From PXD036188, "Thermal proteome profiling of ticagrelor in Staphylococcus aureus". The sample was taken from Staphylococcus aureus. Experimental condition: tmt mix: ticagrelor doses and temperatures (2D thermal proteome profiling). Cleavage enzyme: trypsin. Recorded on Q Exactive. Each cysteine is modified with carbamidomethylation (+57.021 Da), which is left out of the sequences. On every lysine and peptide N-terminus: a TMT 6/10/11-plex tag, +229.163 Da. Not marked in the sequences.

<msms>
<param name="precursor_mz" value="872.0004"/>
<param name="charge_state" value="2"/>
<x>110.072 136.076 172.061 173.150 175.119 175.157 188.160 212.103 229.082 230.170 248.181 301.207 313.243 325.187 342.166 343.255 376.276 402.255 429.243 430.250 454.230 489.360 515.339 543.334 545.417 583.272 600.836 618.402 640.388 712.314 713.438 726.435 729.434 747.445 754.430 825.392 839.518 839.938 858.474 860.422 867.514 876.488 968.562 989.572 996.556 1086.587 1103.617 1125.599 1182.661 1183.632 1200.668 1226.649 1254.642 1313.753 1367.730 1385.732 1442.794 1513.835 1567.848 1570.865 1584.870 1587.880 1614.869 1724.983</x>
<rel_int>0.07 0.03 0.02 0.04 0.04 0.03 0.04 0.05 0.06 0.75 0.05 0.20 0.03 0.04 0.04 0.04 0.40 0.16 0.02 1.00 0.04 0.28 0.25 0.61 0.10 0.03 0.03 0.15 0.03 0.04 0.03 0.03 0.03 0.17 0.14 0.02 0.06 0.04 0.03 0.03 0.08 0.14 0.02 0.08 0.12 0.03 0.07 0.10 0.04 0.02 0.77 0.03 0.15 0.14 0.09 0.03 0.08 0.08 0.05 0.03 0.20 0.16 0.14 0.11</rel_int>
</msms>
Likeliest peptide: AELPNLEEELK
Probability: 0.50
Could also be: AELPNIEEELK (0.50)
Measured neutral mass: 1741.986 Da
Ion assignments (top candidate): y1 at 376.276, y2 at 489.360, y3 at 618.402, y4 at 747.445, y5 at 876.488, y6 at 989.572, y7 at 1103.617, y8 at 1200.668, y8++ at 600.836, y9 at 1313.753, y10 at 1442.794, b1 at 301.207, b2 at 430.250, b3 at 543.334, b4 at 640.388, b5 at 754.430, b6 at 867.514, b7 at 996.556, b8 at 1125.599, b9 at 1254.642, b10 at 1367.730, y4-H2O at 729.434, y5-H2O at 858.474, y7-NH3 at 1086.587, y8-H2O at 1182.661, y8-NH3 at 1183.632, a2 at 402.255, a3 at 515.339, a5 at 726.435, a6 at 839.518, a7 at 968.562, a9 at 1226.649, int. PN at 212.103, int. LPN at 325.187, int. ELPN at 454.230, int. PNLEE at 583.272, int. PNLEEE at 712.314, whole tag at 230.170